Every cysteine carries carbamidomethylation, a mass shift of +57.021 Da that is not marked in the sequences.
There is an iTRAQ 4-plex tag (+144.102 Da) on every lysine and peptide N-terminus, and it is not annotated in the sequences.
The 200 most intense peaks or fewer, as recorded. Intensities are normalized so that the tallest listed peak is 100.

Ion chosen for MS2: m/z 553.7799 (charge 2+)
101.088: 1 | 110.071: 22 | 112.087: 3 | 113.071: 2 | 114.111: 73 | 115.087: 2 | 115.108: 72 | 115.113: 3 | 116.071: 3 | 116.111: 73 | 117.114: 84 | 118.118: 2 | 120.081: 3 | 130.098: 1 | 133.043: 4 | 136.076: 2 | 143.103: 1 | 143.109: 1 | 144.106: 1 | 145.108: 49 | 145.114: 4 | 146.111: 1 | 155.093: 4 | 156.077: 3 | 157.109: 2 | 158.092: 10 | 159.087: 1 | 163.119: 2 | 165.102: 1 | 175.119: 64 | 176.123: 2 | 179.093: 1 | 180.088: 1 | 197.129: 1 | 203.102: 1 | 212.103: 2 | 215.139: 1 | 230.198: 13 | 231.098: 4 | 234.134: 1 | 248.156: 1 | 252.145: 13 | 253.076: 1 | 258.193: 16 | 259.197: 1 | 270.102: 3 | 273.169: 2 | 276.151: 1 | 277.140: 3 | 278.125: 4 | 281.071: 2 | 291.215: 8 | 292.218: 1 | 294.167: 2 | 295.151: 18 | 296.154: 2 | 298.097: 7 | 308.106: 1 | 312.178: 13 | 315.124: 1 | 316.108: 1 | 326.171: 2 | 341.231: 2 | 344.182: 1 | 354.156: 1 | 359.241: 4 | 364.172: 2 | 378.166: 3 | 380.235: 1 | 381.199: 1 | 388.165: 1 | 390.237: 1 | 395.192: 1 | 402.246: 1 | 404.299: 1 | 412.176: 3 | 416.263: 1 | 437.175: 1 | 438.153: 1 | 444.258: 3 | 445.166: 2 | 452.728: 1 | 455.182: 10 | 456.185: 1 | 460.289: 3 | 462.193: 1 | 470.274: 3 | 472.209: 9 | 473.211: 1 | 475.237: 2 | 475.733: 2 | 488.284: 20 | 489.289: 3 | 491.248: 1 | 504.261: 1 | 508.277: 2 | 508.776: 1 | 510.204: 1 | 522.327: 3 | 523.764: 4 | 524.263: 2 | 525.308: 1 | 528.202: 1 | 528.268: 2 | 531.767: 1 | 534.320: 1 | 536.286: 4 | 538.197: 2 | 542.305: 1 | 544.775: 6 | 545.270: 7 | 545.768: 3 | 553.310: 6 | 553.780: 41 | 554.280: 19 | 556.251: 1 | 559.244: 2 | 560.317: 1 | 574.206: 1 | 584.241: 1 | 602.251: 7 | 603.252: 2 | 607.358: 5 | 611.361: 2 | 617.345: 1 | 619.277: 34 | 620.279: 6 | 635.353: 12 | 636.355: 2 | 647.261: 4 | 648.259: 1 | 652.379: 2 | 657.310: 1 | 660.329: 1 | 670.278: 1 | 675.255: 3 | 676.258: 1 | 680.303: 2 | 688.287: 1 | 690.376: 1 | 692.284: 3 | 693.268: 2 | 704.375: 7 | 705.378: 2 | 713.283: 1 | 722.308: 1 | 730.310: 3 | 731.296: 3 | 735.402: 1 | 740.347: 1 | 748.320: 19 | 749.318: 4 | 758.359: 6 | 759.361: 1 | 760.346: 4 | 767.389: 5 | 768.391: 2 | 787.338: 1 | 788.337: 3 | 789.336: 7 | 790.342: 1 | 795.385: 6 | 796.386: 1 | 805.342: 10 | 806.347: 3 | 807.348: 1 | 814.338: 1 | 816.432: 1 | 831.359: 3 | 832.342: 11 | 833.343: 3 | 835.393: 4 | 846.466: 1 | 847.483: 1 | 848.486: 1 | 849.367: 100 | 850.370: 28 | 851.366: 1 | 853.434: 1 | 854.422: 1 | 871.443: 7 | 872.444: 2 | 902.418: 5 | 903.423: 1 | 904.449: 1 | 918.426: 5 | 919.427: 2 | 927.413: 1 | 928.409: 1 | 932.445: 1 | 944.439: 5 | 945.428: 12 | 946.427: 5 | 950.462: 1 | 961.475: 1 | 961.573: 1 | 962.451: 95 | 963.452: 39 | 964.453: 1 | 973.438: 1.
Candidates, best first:
- ITEFCHR, 0.99
Monoisotopic mass: 1105.5460 Da
Share of listed intensity explained: 69%
Bond coverage: 6 of 6
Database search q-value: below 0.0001
Source protein: Protein disulfide-isomerase (P4hb, P09103)
Position in protein: 341-347
Residues the ladder does not order: none
Fragment ions: 110.07 imm(H), 112.09 imm(R-NH3), 114.11 tag reporter, 115.11 tag reporter, 115.11 tag reporter, 116.11 tag reporter, 117.11 tag reporter, 118.12 tag reporter 13C, 120.08 imm(F), 133.04 imm(C(cam)), 145.11 intact tag, 146.11 intact tag 13C, 157.11 y1-H2O, 158.09 y1-NH3, 175.12 y1, 176.12 y1 13C, 203.10 int TE-CO, 230.20 a1, 231.10 int TE, 258.19 b1, 259.20 b1 13C, 270.10 int CH-CO, 294.17 y2-H2O, 295.15 y2-NH3, 296.15 y2-NH3 13C, 298.10 int CH, 308.11 int FC, 312.18 y2, 341.23 b2-H2O, 359.24 b2, 378.17 int TEF, 445.17 int FCH, 455.18 y3-NH3, 456.19 y3-NH3 13C, 460.29 a3, 470.27 b3-H2O, 472.21 y3, 473.21 y3 13C, 488.28 b3, 489.29 b3 13C, 538.20 int TEFC, 544.78 precursor-H2O++, 545.27 precursor-NH3++, 545.77 precursor-NH3++ 13C, 553.78 precursor++, 554.28 precursor++ 13C, 574.21 int EFCH, 602.25 y4-NH3, 603.25 y4-NH3 13C, 607.36 a4, 617.35 b4-H2O, 619.28 y4, 620.28 y4 13C, 635.35 b4, 636.36 b4 13C, 730.31 y5-H2O, 731.30 y5-NH3, 748.32 y5, 749.32 y5 13C, 767.39 a5, 768.39 a5 13C, 795.39 b5, 796.39 b5 13C, 831.36 y6-H2O, 832.34 y6-NH3, 833.34 y6-NH3 13C, 849.37 y6, 850.37 y6 13C, 851.37 y6 13C2, 904.45 a6, 932.45 b6

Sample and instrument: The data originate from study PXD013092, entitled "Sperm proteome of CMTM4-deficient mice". The sample is from Mus musculus. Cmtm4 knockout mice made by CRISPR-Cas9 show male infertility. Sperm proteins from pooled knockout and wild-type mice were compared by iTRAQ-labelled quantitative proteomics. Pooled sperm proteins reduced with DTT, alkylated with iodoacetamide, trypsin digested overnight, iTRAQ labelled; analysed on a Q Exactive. The sample: material: sperm; itraq mix: Cmtm4 knockout and wild type. Enzymatic digestion was performed using trypsin. Data acquired on Q Exactive.